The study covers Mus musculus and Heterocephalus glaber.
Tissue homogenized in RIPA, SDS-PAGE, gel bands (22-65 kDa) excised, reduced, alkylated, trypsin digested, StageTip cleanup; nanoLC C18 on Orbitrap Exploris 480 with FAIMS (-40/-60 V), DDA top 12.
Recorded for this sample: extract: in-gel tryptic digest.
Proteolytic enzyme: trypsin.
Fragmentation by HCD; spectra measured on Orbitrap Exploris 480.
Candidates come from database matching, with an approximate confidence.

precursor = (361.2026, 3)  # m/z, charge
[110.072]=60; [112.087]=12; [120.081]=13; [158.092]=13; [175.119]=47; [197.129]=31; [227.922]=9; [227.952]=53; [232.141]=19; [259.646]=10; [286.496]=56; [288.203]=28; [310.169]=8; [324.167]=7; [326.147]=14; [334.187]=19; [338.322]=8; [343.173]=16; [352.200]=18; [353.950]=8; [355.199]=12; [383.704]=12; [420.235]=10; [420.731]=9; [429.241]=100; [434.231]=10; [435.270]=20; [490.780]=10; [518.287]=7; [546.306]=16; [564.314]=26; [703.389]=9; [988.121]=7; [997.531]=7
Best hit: [Gln->pyro-Glu]-QLHREFLR (secure)
Mods: cyclisation to pyroglutamate on the N-terminus; Mass error: +2.9 ppm; Matched intensity: 74%; Cleavages seen: 5 of 7
Interpreted peaks: 110.072 immonium H; 112.087 immonium R-NH3; 120.081 immonium F; 158.092 y1-NH3; 175.119 y1; 197.129 a2; 259.646 b4^2; 286.496 y6^3; 288.203 y2; 324.167 b5^2; 334.187 a3; 352.200 y5-NH3^2; 355.199 precursor-H2O^3; 420.235 y6-H2O^2; 420.731 y6-NH3^2; 429.241 y6^2; 435.270 y3; 518.287 b4; 546.306 y4-H2O; 564.314 y4; 703.389 y5-NH3